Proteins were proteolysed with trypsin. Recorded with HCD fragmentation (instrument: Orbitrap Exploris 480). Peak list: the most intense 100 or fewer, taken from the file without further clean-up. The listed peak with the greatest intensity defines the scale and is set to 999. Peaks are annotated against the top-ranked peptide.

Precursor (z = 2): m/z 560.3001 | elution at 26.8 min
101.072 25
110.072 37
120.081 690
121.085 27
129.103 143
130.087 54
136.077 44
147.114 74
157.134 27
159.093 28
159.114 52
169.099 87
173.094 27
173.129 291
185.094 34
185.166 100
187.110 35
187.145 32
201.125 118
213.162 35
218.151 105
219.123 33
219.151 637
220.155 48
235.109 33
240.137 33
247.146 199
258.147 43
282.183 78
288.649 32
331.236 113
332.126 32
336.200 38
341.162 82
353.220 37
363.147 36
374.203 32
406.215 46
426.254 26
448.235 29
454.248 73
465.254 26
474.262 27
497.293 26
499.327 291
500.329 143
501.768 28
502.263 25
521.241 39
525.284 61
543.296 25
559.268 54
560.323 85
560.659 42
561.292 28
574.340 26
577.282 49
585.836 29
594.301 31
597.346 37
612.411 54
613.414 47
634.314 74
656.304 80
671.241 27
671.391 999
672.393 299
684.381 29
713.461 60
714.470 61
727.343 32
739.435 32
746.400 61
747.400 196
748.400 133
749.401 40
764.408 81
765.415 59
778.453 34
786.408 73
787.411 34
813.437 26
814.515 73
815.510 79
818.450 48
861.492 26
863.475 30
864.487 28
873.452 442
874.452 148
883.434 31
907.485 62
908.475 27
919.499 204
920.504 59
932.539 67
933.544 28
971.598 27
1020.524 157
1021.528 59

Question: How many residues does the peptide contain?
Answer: 10 residues.

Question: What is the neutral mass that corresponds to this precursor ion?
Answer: Subtract 1.00728 from the m/z and multiply the result by 2: 1118.586 Da.

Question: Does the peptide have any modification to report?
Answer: No, none to report.

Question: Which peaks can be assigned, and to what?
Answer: y1 = 147.114; y2 = 218.151; y3 = 331.236; y5 = 574.340; y6 = 671.391; y6(2+) = 336.200; y8 = 873.452; y9 = 1020.524; b2 = 247.146; y1-H2O = 129.103; y1-NH3 = 130.087; y2-NH3 = 201.125; a2 = 219.151; internal FS = 235.109; internal PGW = 341.162; internal PGWL = 454.248; internal PGWLA = 525.284; F immonium = 120.081; W immonium = 159.093; F immonium iso1 = 121.085; a2 iso1 = 220.155; y6 iso1 = 672.393; y8 iso1 = 874.452; y9 iso1 = 1021.528

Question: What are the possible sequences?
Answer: VFSDPGWLAK (99%)
Apparently also in the isolation window: QGGHLTIGVTTLPALAK, 3+, precursor 559.67. Ions: y5 = 499.327; b6 = 594.301; y6 = 612.411; y7 = 713.461; b8 = 764.408; b9 = 863.475